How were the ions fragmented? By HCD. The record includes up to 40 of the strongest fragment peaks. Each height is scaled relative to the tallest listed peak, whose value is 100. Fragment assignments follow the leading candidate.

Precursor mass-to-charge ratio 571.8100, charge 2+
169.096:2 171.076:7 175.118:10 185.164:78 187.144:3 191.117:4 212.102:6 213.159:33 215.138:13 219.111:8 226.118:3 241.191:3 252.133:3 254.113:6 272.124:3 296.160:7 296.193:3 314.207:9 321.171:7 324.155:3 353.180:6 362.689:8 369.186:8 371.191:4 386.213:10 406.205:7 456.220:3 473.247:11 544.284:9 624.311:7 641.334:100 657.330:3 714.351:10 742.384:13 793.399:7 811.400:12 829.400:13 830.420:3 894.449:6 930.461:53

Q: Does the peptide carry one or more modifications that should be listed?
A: None.

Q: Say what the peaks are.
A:
175.118: y1
386.213: y3
473.247: y4
544.284: y5
641.334: y6
321.171: y6^2
742.384: y7
930.461: y9
213.159: b2
314.207: b3
369.186: y3-NH3
456.220: y4-NH3
624.311: y6-NH3
362.689: y7-H2O^2
811.400: y8-H2O
406.205: y8-H2O^2
296.193: b3-H2O
185.164: a2
169.096: internal PA
187.144: internal IT-CO
212.102: internal PN
215.138: internal IT
353.180: internal PASP

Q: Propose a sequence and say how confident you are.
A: VITSTPASPNR - 0.99

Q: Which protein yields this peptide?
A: Guanine nucleotide exchange factor for Rab-3A (RAB3IL1, Q8TBN0), residues 161 to 171.

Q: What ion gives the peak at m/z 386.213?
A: The peak at m/z 386.213 belongs to y3, i.e. the last 3 residues (PNR), charge 1+.